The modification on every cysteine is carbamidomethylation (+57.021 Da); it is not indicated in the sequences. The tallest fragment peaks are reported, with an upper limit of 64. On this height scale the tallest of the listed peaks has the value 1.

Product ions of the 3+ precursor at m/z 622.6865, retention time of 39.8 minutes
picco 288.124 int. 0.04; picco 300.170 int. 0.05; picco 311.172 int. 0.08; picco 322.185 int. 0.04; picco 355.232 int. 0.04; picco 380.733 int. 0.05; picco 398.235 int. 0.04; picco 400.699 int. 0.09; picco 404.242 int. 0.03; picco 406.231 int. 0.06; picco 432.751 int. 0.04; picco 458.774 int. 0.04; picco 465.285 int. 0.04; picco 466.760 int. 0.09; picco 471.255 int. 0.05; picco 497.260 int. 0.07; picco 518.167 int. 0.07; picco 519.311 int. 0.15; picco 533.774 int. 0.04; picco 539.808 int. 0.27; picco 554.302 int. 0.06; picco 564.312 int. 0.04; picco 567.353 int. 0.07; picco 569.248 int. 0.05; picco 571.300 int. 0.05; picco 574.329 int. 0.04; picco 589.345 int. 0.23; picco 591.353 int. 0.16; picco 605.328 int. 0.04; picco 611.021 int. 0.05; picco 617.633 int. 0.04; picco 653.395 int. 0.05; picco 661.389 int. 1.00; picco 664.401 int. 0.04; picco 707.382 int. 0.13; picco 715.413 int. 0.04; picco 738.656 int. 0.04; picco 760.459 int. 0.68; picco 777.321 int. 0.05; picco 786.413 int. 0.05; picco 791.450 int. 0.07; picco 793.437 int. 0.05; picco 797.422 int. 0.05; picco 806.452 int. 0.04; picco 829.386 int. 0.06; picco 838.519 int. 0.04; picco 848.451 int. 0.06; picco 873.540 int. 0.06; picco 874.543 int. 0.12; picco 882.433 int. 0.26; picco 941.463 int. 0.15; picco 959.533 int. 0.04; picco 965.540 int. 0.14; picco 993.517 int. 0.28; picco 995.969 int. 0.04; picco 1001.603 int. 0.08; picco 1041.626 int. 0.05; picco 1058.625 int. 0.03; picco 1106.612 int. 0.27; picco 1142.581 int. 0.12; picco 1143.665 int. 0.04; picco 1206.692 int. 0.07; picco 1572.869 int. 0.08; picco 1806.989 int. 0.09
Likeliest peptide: FKGFGGLTGQIVAALSTAK (90%)
Mass error: -1.8 ppm
Intensity explained: 45%
Cleavages seen: 8 of 18
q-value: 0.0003
Protein match: Proteoglycan 4 (PRG4, Q92954)
Neutral mass: 1865.038 Da
Cleavage: one end was not made by the enzyme
Residues whose order the peaks leave open: F1-L7, S16-K19
Peak identities: {"y4": 406.231, "y5": 519.311, "y7": 661.389, "y8": 760.459, "y8^2+": 380.733, "y9": 873.540, "y10": 1001.603, "y11": 1058.625, "b7": 707.382, "b10": 993.517, "b10^2+": 497.260, "b11": 1106.612, "y17-H2O": 1572.869, "internal IVAA": 355.232}

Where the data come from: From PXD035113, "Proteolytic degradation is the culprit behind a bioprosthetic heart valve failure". Organism of origin: Homo sapiens. enzyme=trypsin. The experiment used maXis as its mass spectrometer.